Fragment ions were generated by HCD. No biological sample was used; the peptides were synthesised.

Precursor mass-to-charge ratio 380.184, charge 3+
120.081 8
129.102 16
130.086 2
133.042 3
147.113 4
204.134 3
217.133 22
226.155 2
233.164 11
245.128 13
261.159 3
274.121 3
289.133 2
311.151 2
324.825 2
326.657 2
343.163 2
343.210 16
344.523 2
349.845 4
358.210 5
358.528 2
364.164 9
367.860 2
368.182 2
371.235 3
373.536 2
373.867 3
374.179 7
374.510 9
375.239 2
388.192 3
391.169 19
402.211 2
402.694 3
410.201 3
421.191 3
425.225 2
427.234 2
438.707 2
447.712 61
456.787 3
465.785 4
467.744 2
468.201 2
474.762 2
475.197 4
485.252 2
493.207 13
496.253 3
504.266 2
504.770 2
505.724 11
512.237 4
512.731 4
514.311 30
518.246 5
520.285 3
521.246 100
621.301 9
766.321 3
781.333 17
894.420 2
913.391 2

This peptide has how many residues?
Length: 9 residues.

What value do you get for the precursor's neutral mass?
1137.530 Da; that is (m/z − 1.00728) times 3.

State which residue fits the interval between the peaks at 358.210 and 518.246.
The difference is 160.036, which corresponds to cysteine (C) with carbamidomethylation, residue mass 160.031.

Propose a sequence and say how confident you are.
PFLC[Carbamidomethyl]KEC[Carbamidomethyl]GK
Certainty: 99%

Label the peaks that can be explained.
mz,ion
120.081,immonium F
129.102,y1-18
130.086,y1-17
133.042,immonium C(cam)
147.113,y1
204.134,y2
217.133,a2
233.164,FL-28 internal
245.128,b2
261.159,FL internal
274.121,LC[Carbamidomethyl] internal
289.133,C[Carbamidomethyl]K internal
311.151,y5^2
358.210,b3
364.164,y3
374.179,p-18^3
374.510,p-17^3
388.192,b6^2
391.169,y6^2
421.191,FLC[Carbamidomethyl] internal
438.707,y7-18^2
447.712,y7^2
475.197,y4-18
493.207,y4
512.237,y8-18^2
512.731,y8-17^2
518.246,b4
521.246,y8^2
621.301,y5
781.333,y6
894.420,y7

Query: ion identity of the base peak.
m/z 521.246 is labelled y8^2, which refers to the last 8 residues (FLCKECGK), charge 2+.